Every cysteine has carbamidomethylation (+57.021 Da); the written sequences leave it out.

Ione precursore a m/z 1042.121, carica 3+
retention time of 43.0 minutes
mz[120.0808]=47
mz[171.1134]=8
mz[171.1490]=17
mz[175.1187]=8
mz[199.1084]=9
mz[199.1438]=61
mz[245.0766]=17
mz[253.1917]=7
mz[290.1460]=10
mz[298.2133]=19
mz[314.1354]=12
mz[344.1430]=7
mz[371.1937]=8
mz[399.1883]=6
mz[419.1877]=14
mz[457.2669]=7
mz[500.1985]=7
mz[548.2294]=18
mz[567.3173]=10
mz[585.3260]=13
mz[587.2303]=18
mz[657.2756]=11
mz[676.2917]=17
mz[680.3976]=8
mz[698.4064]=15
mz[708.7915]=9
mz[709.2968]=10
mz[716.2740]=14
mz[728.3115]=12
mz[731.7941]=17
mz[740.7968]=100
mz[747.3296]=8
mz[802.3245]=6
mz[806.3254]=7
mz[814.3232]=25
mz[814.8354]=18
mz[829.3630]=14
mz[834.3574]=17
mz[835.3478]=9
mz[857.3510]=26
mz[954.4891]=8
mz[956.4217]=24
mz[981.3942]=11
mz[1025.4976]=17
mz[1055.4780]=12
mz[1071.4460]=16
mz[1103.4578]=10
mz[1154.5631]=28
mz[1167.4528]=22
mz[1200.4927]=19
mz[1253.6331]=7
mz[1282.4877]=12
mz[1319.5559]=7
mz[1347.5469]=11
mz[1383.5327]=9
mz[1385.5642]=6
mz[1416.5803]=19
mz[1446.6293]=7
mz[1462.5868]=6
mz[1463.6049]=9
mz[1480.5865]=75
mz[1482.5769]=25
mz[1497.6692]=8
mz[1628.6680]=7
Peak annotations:
175.1187,y1 +R
290.1460,y2 +D
419.1877,y3 +E
548.2294,y4 +E
676.2917,y5 +Q
747.3296,y6 +A
834.3574,y7 +S
981.3942,y8 +M(ox)
1167.4528,y10 +GE
1282.4877,y11 +D
1383.5327,y12 +T
1480.5865,y13 +P
740.7968,y13++
814.3232,y14++ +F
1463.6049,y26++
199.1438,b2 +VV
298.2133,b3 +V
954.4891,b9
1154.5631,b11 +AE
1253.6331,b12 +V
1103.4578,y10-CH4SO
1416.5803,y13-CH4SO
1462.5868,y13-H2O
731.7941,y13-H2O++
171.1490,a2
171.1134,internal PT-CO
199.1084,internal PT
245.0766,internal DE
314.1354,internal PTD
344.1430,internal EVD
399.1883,internal PATE
500.1985,internal PTDGE
657.2756,internal PATEEE
120.0808,imm. F
Possible identities:
1. VVVPATEEEAEVDEFPTDGEM(ox)SAQEEDR - very strong
Modifications: oxidation on M21
Cleavages seen: 18 of 27
Protein: Pescadillo homolog (PES1, O00541)
Protein's organism: Homo sapiens
Order not fixed by the main ion series: P4-E9, A10-E11, D13-E14, G19-E20

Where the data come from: The sample derives from Homo sapiens. Experimental condition: material: cell lysate affinity pull-down. The proteins were cleaved with trypsin. Instrument: Q Exactive Plus; fragmentation: HCD.